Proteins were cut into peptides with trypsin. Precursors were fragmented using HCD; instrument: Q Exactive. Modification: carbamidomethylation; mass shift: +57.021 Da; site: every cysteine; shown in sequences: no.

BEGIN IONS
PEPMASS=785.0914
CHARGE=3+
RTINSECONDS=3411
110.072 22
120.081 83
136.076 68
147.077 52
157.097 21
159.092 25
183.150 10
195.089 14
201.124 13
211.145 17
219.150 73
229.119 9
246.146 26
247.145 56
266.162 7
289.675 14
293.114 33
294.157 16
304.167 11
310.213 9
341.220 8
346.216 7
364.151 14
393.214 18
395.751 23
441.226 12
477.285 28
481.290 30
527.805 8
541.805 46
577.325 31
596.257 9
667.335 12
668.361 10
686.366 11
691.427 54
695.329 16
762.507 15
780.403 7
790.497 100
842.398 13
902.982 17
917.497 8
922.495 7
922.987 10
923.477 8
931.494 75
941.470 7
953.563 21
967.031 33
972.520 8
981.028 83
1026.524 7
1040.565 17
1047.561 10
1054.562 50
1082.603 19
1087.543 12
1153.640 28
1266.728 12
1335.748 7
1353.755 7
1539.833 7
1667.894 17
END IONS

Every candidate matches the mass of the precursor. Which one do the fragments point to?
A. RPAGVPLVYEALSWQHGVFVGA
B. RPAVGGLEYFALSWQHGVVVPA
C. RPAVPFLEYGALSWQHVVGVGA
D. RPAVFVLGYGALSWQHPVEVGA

A, that is, RPAGVPLVYEALSWQHGVFVGA.

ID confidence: 99%
Peak identities: 110.07 is immonium H, 120.08 is immonium F, 136.08 is immonium Y, 147.08 is y2, 157.10 is GV internal, 159.09 is immonium W, 183.15 is PL-CO internal, 195.09 is HG internal, 201.12 is LS internal, 211.15 is PL internal, 219.15 is VF-CO internal, 246.15 is y3, 247.15 is VF internal, 289.68 is b6^2, 293.11 is YE internal, 294.16 is HGV internal, 304.17 is GVF internal, 310.21 is VPL internal, 346.22 is b7^2, 364.15 is YEA internal, 393.21 is y4, 395.75 is b8^2, 441.23 is HGVF internal, 477.29 is b9^2, 481.29 is b5, 541.81 is b10^2, 577.33 is b11^2, 686.37 is y7, 691.43 is b7, 762.51 is a8, 790.50 is b8, 902.98 is b16^2, 922.50 is b17-H2O^2, 922.99 is b17-NH3^2, 931.49 is b17^2, 953.56 is b9, 972.52 is b18-NH3^2, 981.03 is b18^2, 1054.56 is b19^2, 1082.60 is b10, 1087.54 is y10, 1153.64 is b11, 1266.73 is b12, 1335.75 is b13-H2O, 1353.76 is b13, 1539.83 is b14, 1667.89 is b15